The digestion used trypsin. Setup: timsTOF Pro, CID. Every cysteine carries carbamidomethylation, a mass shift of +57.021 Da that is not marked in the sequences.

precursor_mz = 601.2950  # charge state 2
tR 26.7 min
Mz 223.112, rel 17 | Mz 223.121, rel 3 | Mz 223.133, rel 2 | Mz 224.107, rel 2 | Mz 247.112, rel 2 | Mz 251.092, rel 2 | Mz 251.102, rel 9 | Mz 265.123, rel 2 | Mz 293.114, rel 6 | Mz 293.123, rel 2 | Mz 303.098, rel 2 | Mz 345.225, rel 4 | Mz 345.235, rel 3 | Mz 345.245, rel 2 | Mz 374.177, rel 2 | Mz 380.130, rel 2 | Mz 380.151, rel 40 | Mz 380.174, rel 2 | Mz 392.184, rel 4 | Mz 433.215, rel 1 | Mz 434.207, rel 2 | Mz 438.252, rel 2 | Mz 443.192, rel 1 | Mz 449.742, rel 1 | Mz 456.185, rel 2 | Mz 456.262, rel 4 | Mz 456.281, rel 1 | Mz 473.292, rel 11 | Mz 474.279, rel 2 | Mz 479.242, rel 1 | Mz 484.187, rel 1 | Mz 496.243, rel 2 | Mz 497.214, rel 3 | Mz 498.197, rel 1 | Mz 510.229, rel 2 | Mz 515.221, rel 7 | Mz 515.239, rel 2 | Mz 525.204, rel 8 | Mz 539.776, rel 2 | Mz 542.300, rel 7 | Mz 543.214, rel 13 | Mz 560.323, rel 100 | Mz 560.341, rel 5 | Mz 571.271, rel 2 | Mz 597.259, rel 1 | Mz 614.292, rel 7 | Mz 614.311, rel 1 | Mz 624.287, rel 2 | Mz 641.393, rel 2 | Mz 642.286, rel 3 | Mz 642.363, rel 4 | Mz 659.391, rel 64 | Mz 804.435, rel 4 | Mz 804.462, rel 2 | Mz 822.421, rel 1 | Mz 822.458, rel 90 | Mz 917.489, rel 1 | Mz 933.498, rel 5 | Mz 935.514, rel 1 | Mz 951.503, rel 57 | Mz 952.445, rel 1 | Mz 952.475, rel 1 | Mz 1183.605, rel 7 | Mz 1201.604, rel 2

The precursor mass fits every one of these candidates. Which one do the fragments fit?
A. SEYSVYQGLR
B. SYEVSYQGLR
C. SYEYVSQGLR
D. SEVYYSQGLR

Answer: C
Matched b and y ions stand at 4 for A, 6 for B, 9 for C and 4 for D.

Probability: 0.99
Fragment matches: y3 = 345.225; y4 = 473.292; y5 = 560.323; y6 = 659.391; y7 = 822.458; y8 = 951.503; b3 = 380.151; b4 = 543.214; b5 = 642.286; y4-NH3 = 456.262; y6-NH3 = 642.363; y8-H2O = 933.498; b4-H2O = 525.204; a2 = 223.112; a4 = 515.221; a5 = 614.292; precursor = 1201.604; int EYV-H2O = 374.177; int EYV = 392.184; int YEY = 456.185